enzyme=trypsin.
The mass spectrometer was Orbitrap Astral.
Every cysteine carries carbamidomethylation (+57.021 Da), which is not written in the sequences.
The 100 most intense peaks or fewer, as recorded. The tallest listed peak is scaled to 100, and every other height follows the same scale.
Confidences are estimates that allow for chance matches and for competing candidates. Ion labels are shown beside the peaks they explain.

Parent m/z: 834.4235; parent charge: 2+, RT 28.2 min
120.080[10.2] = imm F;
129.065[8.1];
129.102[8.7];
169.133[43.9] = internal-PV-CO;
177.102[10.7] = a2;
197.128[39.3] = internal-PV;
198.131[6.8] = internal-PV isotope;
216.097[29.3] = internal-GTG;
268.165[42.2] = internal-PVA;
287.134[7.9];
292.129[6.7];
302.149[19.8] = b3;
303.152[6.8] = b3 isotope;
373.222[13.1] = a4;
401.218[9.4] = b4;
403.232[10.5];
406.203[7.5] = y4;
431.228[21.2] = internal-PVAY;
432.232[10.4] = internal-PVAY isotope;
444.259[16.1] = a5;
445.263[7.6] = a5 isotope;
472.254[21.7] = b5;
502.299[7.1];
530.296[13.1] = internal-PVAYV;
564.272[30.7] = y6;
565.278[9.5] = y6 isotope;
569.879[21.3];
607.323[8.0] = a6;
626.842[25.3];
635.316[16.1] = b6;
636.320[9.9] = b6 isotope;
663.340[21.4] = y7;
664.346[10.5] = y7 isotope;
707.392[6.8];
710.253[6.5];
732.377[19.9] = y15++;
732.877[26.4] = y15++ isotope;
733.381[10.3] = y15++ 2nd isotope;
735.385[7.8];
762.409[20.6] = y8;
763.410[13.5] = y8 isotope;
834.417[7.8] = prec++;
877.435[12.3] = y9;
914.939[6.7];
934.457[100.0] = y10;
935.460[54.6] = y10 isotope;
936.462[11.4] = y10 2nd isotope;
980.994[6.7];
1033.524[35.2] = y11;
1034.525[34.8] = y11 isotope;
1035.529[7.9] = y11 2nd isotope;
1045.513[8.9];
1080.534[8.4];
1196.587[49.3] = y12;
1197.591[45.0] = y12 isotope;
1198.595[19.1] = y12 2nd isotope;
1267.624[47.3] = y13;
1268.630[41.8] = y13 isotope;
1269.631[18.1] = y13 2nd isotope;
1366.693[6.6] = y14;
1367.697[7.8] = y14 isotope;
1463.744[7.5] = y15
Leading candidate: GFPVAYVGDVVGTGSSR, probability 99%
Monoisotopic mass: 1666.8315 Da
Bond coverage: 11 of 16
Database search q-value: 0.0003
Neutral mass: 1666.832 Da
Stretches of unproven order: G1-F2, G12-T13, G14-R17